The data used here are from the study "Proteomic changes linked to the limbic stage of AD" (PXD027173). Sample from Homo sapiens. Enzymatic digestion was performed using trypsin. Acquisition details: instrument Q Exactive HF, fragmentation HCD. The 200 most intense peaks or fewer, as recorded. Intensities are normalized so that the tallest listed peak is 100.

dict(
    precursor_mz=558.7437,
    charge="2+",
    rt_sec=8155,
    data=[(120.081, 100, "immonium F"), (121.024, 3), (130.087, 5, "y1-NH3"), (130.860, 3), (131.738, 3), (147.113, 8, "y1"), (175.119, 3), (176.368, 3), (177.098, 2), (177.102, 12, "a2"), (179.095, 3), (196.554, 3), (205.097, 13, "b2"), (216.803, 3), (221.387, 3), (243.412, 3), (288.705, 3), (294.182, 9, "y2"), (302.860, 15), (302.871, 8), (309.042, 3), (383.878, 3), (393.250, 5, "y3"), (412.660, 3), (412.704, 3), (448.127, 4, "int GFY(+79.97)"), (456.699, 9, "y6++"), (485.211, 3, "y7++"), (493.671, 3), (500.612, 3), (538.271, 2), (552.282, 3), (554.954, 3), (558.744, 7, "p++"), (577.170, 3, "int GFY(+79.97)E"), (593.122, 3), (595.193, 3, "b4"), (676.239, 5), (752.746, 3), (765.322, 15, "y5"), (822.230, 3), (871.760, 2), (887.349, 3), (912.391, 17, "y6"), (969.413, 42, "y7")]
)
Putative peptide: FGFY(+79.97)EVFK
Estimated confidence: 99%
PTMs: phosphorylation on Y4
Molecular formula: C54H70N9O15P
Mass error: -0.0 ppm
Matched intensity: 72%
Protein: Solute carrier family 25 member 3 (SLC25A3, Q00325)
Residues: 138-145
Organism: Homo sapiens
Measured neutral mass: 1115.473 Da
Residues the ladder does not order: none